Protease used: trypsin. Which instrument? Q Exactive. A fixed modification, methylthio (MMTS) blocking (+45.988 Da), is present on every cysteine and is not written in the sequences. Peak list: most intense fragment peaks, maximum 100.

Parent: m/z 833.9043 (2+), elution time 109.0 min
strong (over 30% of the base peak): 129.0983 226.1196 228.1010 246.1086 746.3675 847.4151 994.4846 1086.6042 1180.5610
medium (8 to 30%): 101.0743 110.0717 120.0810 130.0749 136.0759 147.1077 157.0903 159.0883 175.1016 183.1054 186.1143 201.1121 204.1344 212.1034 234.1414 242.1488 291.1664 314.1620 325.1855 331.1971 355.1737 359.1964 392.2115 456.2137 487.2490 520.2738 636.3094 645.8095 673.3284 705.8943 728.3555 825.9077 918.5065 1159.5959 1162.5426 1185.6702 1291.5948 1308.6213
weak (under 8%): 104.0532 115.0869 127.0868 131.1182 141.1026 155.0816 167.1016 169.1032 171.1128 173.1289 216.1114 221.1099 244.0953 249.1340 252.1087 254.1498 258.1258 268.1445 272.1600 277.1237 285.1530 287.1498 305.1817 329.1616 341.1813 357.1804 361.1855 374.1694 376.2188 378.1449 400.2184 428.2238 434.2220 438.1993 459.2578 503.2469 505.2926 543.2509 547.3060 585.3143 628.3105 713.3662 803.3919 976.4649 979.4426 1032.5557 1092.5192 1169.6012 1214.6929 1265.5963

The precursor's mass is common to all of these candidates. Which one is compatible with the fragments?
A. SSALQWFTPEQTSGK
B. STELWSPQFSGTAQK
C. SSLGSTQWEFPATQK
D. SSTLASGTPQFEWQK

Choice A, SSALQWFTPEQTSGK.

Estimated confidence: 99%
Peak labels:
120.0810  Imm-F
204.1344  y2
228.1010  b3-H2O
242.1488  int. LQ
246.1086  b3
254.1498  int. SAL-H2O
272.1600  int. SAL
291.1664  y3
331.1971  a4
341.1813  b4-H2O
359.1964  b4
374.1694  int. QTSG
392.2115  y4
400.2184  int. SALQ
459.2578  a5
487.2490  b5
503.2469  y5-NH3
520.2738  y5
645.8095  y11-H2O++
673.3284  b6
728.3555  y7-H2O
746.3675  y7
847.4151  y8
976.4649  y9-H2O
994.4846  y9
1162.5426  y10-H2O
1180.5610  y10
1291.5948  y11-NH3
1308.6213  y11